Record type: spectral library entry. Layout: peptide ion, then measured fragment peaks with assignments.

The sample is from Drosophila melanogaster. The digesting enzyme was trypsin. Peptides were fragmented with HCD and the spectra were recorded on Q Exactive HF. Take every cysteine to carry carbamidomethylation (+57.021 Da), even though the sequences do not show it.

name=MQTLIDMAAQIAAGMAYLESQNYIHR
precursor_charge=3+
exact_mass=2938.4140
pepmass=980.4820
ProductMz | Abund | assignment
----- | ----- | -----
240.135 | 106 | 
248.160 | 142 | 
260.106 | 163 | b2
274.448 | 50 | 
284.125 | 248 | 
288.119 | 46 | 
300.157 | 150 | 
302.758 | 102 | 
312.177 | 46 | y2
327.202 | 65 | 
334.153 | 61 | 
343.144 | 161 | b3-H2O
345.213 | 999 | 
355.160 | 63 | 
361.153 | 151 | b3
397.208 | 46 | 
413.239 | 165 | 
415.681 | 49 | 
444.281 | 265 | 
526.324 | 162 | 
543.360 | 113 | 
544.272 | 106 | 
630.350 | 391 | 
639.407 | 112 | 
653.312 | 59 | y10-NH3++
699.294 | 133 | 
702.360 | 107 | b6
706.333 | 53 | 
731.393 | 361 | 
758.632 | 48 | 
759.397 | 55 | 
819.891 | 59 | 
820.397 | 109 | 
844.473 | 343 | 
909.431 | 157 | 
911.455 | 187 | 
912.446 | 113 | 
917.457 | 141 | y7
956.528 | 45 | 
957.558 | 336 | 
1046.493 | 115 | y8
1070.642 | 214 | 
1103.560 | 63 | 
1121.579 | 311 | 
1159.584 | 66 | y9
1177.043 | 52 | y21++
1207.652 | 657 | 
1256.716 | 175 | 
1305.637 | 52 | y10-NH3
1320.724 | 137 | 
1322.658 | 174 | y10
1393.682 | 122 | y11
1394.716 | 83 | 
1403.783 | 50 | 
1404.745 | 132 | 
1433.822 | 62 | 
1452.717 | 67 | 
1517.791 | 64 | 
1581.739 | 171 | y13
1652.761 | 133 | y14
1662.948 | 138 | 
1664.835 | 137 | 
1723.788 | 192 | y15
1724.827 | 163 | 
Posterior probability: 0.99

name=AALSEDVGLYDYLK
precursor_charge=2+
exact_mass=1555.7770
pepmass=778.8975
ProductMz | Abund | assignment
----- | ----- | -----
110.072 | 134 | 
115.087 | 119 | a2
120.081 | 352 | 
126.224 | 94 | 
129.102 | 412 | y1-H2O
130.086 | 254 | y1-NH3
132.077 | 83 | 
136.076 | 440 | imm(Y)
143.081 | 106 | b2
147.113 | 356 | y1
169.097 | 118 | 
173.129 | 90 | 
175.119 | 82 | 
197.092 | 82 | 
201.124 | 96 | 
214.119 | 399 | 
231.144 | 85 | 
233.165 | 125 | 
243.109 | 243 | 
248.160 | 521 | 
253.094 | 137 | 
260.196 | 116 | y2
274.261 | 75 | 
315.129 | 105 | 
325.189 | 87 | b4-H2O
332.109 | 107 | internal SED
342.178 | 106 | 
418.938 | 74 | 
419.035 | 80 | 
419.104 | 77 | 
423.259 | 137 | y3
478.251 | 417 | 
538.292 | 116 | y4
593.278 | 335 | 
614.328 | 78 | 
616.286 | 84 | 
663.318 | 225 | 
663.813 | 375 | 
672.328 | 108 | 
701.349 | 123 | y5
711.834 | 103 | 
712.327 | 296 | 
729.340 | 82 | 
730.335 | 986 | 
734.827 | 108 | 
744.436 | 111 | 
758.723 | 95 | 
811.402 | 80 | 
829.402 | 732 | 
839.401 | 93 | 
871.456 | 513 | y7
873.481 | 77 | 
942.485 | 85 | 
970.526 | 94 | y8
1011.479 | 77 | 
1029.530 | 601 | 
1085.540 | 240 | y9
1158.558 | 126 | 
1197.559 | 78 | y10-NH3
1214.602 | 93 | y10
1215.583 | 999 | 
1301.624 | 322 | y11
1326.602 | 123 | 
1327.624 | 103 | 
Posterior probability: 0.99

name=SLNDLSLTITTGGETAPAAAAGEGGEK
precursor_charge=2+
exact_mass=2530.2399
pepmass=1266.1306
ProductMz | Abund | assignment
----- | ----- | -----
201.124 | 34 | b2
230.078 | 33 | internal ND
284.160 | 28 | 
343.163 | 102 | internal LND
383.227 | 29 | 
390.198 | 137 | y4
397.244 | 27 | 
412.182 | 116 | b4-H2O
430.195 | 201 | b4
480.244 | 28 | 
498.258 | 75 | 
515.282 | 56 | a5
525.271 | 114 | b5-H2O
526.252 | 29 | b5-NH3
543.282 | 133 | b5
568.270 | 27 | 
576.262 | 264 | y6
594.288 | 71 | 
595.276 | 95 | 
608.305 | 33 | 
609.293 | 27 | 
612.297 | 184 | b6-H2O
626.313 | 100 | 
630.307 | 74 | b6
647.302 | 246 | y7
680.365 | 31 | 
695.346 | 34 | 
707.370 | 32 | 
713.353 | 61 | 
718.336 | 231 | y8
725.381 | 68 | b7-H2O
726.369 | 30 | b7-NH3
727.361 | 29 | 
739.392 | 34 | 
743.406 | 51 | b7
789.374 | 162 | y9
790.401 | 51 | 
791.392 | 62 | 
808.418 | 135 | 
809.409 | 103 | 
811.352 | 54 | 
826.435 | 139 | b8-H2O
827.422 | 64 | b8-NH3
844.433 | 65 | b8
921.505 | 76 | 
939.488 | 89 | 
940.505 | 31 | b9-NH3
957.464 | 999 | y11
1028.501 | 209 | y12
1129.549 | 222 | y13
1180.062 | 46 | 
1258.586 | 88 | y14
1315.621 | 176 | y15
1316.602 | 99 | 
1372.639 | 395 | y16
1473.678 | 282 | y17
1538.705 | 31 | 
1556.721 | 30 | y18-H2O
1574.731 | 596 | y18
1687.825 | 202 | y19
1788.862 | 267 | y20
1901.934 | 76 | y21
1988.936 | 92 | 
1989.974 | 63 | 
Posterior probability: 0.99

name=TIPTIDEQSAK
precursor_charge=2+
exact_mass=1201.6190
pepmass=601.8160
ProductMz | Abund | assignment
----- | ----- | -----
84.045 | 115 | imm(E-H2O)
84.081 | 63 | imm(K-NH3)
86.097 | 178 | imm(L/I)
101.071 | 289 | imm(Q)
108.760 | 21 | 
110.072 | 86 | 
126.254 | 18 | 
126.283 | 19 | 
129.102 | 80 | y1-H2O
130.086 | 26 | y1-NH3
136.076 | 459 | 
142.123 | 22 | 
143.118 | 17 | 
144.382 | 17 | 
147.076 | 19 | 
147.113 | 75 | y1
171.113 | 234 | internal PT-CO
171.149 | 32 | 
175.119 | 113 | 
181.097 | 243 | internal PT-H2O
187.144 | 999 | a2
187.163 | 44 | 
196.309 | 19 | 
199.108 | 236 | internal PT
202.085 | 19 | 
215.140 | 118 | b2
216.099 | 24 | internal QS
218.150 | 19 | y2
219.755 | 275 | 
242.148 | 21 | 
267.108 | 19 | 
272.172 | 623 | 
272.201 | 17 | 
273.950 | 20 | 
292.130 | 97 | 
294.183 | 25 | b3-H2O
303.132 | 29 | 
303.177 | 77 | 
305.182 | 30 | y3
353.180 | 22 | 
392.187 | 17 | 
416.263 | 30 | 
427.221 | 80 | internal PTID
433.239 | 69 | y4
494.751 | 590 | y9++
547.786 | 23 | 
562.284 | 125 | y5
649.353 | 19 | 
659.350 | 119 | 
677.313 | 266 | y6
706.004 | 18 | 
769.377 | 28 | 
770.383 | 32 | 
787.407 | 164 | 
790.395 | 454 | y7
891.442 | 435 | y8
900.489 | 130 | 
901.449 | 90 | 
942.355 | 18 | 
970.476 | 26 | y9-H2O
988.496 | 499 | y9
1076.447 | 22 | 
Posterior probability: 0.99

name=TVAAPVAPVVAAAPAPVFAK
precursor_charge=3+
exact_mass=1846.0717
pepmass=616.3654
ProductMz | Abund | assignment
----- | ----- | -----
129.102 | 492 | y1-H2O
130.086 | 172 | y1-NH3
136.075 | 282 | 
140.023 | 84 | 
147.113 | 508 | y1
154.241 | 69 | 
154.254 | 89 | 
164.732 | 112 | 
169.096 | 83 | internal AP
169.133 | 307 | internal PV-CO
173.128 | 999 | a2
175.119 | 110 | 
193.886 | 64 | 
197.128 | 428 | internal PV
197.587 | 79 | 
199.181 | 74 | 
201.123 | 550 | b2
215.137 | 73 | 
226.117 | 127 | 
227.175 | 77 | 
233.126 | 113 | 
243.132 | 117 | 
261.123 | 323 | 
262.137 | 363 | 
263.102 | 284 | 
268.164 | 325 | internal APV
272.159 | 443 | b3
274.123 | 88 | 
274.256 | 116 | 
296.193 | 104 | 
328.163 | 75 | 
344.194 | 90 | internal PVF
356.157 | 267 | 
365.215 | 321 | y3
391.200 | 96 | 
405.223 | 77 | 
409.208 | 483 | 
424.090 | 97 | 
424.147 | 170 | 
425.180 | 141 | 
438.272 | 115 | internal PVVAA
471.183 | 326 | 
509.306 | 84 | internal PVVAAA
561.336 | 583 | y5
599.278 | 121 | 
634.391 | 80 | 
675.678 | 77 | 
705.434 | 101 | 
729.426 | 876 | y7
776.465 | 91 | 
800.464 | 154 | y8
806.468 | 73 | b9
871.501 | 115 | y9
942.553 | 147 | y10
972.429 | 90 | 
1237.712 | 138 | y13
1696.293 | 168 | 
1696.845 | 439 | 
Posterior probability: 0.99